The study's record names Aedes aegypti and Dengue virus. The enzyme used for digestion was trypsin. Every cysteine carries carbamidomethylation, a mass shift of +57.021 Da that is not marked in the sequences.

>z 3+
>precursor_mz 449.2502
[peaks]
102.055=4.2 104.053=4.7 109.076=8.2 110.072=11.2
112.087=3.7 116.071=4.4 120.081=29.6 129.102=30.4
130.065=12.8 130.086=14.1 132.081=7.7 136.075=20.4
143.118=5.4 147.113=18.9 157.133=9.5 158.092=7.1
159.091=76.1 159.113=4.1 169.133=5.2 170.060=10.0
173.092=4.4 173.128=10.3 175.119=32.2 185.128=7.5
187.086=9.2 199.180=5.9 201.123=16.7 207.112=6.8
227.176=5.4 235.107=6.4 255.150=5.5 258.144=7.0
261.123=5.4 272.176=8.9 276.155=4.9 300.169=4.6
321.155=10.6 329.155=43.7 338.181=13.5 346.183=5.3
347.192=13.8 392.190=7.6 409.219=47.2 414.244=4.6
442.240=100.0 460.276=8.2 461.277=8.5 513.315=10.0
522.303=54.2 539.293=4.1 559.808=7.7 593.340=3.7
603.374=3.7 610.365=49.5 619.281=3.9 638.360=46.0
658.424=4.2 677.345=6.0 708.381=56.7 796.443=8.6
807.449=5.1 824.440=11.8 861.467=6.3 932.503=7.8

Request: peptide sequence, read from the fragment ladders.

Neutral precursor mass: 1344.729 Da, from m/z 449.2502 at charge 3+.

With water plus a proton (19.018) as the starting point, the y ladder from the C-terminus reads:
y1 175.119: +156.101 = R
y2 338.181: +163.062 = Y
y3 409.219: +71.038 = A
y4 522.303: +113.084 = L/I
y5 708.381: +186.078 = W
y6 807.449: +99.068 = V
What remains between the final y ion and the whole peptide (MH+)? 538.29 = a gap, not read here

We read the b series from the N-terminus, starting from a proton (1.007):
b 329.155: +328.148 = a gap, not read here
b 442.240: +113.085 = L/I
b 539.293: +97.053 = P
b 638.360: +99.067 = V
b 824.440: +186.080 = W

The steps fix [328.148 Da]LPVWLAYR, where a mass stands for residues that they leave open. Leu and Ile weigh the same, so both are written L.

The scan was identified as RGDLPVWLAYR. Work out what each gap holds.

RGD accounts for the 328.148 gap (calc. 328.150).
Calculated mass 1344.730 Da; observed 1344.729 Da.

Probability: 0.99
Peak assignments: 175.119 [y(1)], 338.181 [y(2)], 409.219 [y(3)], 522.303 [y(4)], 708.381 [y(5)], 807.449 [y(6)], 329.155 [b(3)], 442.240 [b(4)], 539.293 [b(5)], 638.360 [b(6)], 824.440 [b(7)], 158.092 [y(1)-NH3], 321.155 [y(2)-NH3], 392.190 [y(3)-NH3], 346.183 [y(5)-NH3 2+], 414.244 [a(4)], 610.365 [a(6)], 796.443 [a(7)], 157.133 [internal-LA-CO], 185.128 [internal-LA], 207.112 [internal-AY-CO], 235.107 [internal-AY], 272.176 [internal-WL-CO], 300.169 [internal-WL], 112.087 [immonium R-NH3], 136.075 [immonium Y], 159.091 [immonium W]